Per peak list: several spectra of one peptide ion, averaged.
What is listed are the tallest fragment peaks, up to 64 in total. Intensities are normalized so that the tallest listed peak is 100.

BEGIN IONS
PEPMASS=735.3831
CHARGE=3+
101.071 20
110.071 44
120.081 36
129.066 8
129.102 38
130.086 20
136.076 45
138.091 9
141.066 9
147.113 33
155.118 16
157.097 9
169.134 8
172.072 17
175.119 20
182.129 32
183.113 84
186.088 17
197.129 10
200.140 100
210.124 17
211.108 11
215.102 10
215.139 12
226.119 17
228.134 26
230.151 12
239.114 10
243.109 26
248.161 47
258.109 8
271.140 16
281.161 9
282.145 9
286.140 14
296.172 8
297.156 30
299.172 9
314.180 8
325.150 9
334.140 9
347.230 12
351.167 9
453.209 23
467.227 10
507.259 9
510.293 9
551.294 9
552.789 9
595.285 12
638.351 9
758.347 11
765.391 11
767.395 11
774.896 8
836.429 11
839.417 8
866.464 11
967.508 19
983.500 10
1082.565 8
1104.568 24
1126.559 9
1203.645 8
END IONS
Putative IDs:
1. QVANGVVDAFVHTVEQYVTK, 0.99
PTMs: none
Molecular formula: C99H154N26O31
Intensity explained: 71%
Protein: NADPH-dependent aldehyde reductase YqhD (yqhD, Q46856)
Protein positions: 187-206
Taxon: Escherichia coli
Order not shown by the fragments: Q1-V2, N4-F10
What each peak is: 147.113 y(1), 248.161 y(2), 347.230 y(3), 510.293 y(4), 638.351 y(5), 767.395 y(6), 866.464 y(7), 967.508 y(8), 1104.568 y(9), 552.789 y(9)++, 1203.645 y(10), 228.134 b(2), 299.172 b(3), 129.102 y(1)-H2O, 130.086 y(1)-NH3, 230.151 y(2)-H2O, 210.124 b(2)-H2O, 211.108 b(2)-NH3, 281.161 b(3)-H2O, 282.145 b(3)-NH3, 453.209 b(5)-NH3, 551.294 b(6)-H2O, 765.391 b(8)-H2O, 836.429 b(9)-H2O, 983.500 b(10)-H2O, 1082.565 b(11)-H2O, 774.896 b(15)-H2O++, 839.417 b(16)-NH3++, 101.071 a(1), 200.140 a(2), 157.097 internal GV, 172.072 internal NG, 186.088 internal AN, 215.102 internal VD, 239.114 internal HT, 243.109 internal ANG, 258.109 internal EQ, 271.140 internal NGV, 286.140 internal VDA, 334.140 internal DAF, 467.227 internal HTVE, 110.071 imm. H, 120.081 imm. F, 136.076 imm. Y

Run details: Biological source: Escherichia coli. The peptide ions were fragmented by HCD.